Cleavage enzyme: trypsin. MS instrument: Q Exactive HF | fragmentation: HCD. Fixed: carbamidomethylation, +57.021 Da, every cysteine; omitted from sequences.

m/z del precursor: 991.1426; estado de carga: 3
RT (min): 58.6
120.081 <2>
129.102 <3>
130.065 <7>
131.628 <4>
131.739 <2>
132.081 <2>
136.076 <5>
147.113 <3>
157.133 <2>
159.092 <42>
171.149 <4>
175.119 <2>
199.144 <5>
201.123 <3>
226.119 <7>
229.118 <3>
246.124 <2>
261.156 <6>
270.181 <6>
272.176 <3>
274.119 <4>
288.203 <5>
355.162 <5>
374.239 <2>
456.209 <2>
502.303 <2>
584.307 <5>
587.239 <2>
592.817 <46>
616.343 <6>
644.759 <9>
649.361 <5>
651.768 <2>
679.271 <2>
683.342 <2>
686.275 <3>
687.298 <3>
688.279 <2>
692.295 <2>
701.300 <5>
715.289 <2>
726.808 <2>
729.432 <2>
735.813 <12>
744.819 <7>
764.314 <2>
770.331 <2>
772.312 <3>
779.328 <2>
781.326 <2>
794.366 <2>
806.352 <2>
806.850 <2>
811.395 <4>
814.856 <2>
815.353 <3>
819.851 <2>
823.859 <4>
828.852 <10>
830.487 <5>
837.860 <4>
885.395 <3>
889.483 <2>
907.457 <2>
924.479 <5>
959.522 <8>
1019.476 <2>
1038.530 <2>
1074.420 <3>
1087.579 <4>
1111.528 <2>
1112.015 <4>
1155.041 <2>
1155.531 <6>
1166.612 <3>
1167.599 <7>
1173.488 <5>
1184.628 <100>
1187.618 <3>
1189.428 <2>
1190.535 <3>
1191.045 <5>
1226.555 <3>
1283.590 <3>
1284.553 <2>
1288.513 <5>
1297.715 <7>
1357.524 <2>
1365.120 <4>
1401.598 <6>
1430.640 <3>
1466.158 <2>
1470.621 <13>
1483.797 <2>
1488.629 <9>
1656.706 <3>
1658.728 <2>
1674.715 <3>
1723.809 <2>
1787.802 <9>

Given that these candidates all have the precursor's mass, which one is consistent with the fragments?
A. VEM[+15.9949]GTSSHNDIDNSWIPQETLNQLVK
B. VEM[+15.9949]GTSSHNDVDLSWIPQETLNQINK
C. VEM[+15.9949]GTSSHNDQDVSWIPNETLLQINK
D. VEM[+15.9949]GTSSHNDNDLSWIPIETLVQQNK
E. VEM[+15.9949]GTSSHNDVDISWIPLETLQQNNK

Choose B, VEM[+15.9949]GTSSHNDVDLSWIPQETLNQINK. Matching the b and y ions to the spectrum gives 4 for A, 27 for B, 6 for C, 8 for D and 21 for E.

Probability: 99%
Peak labels:
y1-18: 129.102
y1: 147.113
imm(W): 159.092
a2: 201.123
int(PQ): 226.119
b2: 229.118
int(SW-28): 246.124
y2: 261.156
int(SW): 274.119
int(PQE): 355.162
y3: 374.239
int(PQET): 456.209
y4: 502.303
y10-17(2+): 584.307
b11(2+): 587.239
y10(2+): 592.817
y5: 616.343
b12(2+): 644.759
y11(2+): 649.361
int(PQETLN): 683.342
b13-18(2+): 692.295
b13(2+): 701.300
y6: 729.432
b14-18(2+): 735.813
b14(2+): 744.819
b15-18(2+): 828.852
y7: 830.487
b15(2+): 837.860
b16-18(2+): 885.395
y8: 959.522
b10: 1074.420
y9: 1087.579
y10-18: 1166.612
y10-17: 1167.599
b11: 1173.488
y10: 1184.628
b22-18(2+): 1226.555
b12: 1288.513
y11: 1297.715
b13: 1401.598
b14-18: 1470.621
y12: 1483.797
b14: 1488.629
b15-18: 1656.706
b15: 1674.715
b16: 1787.802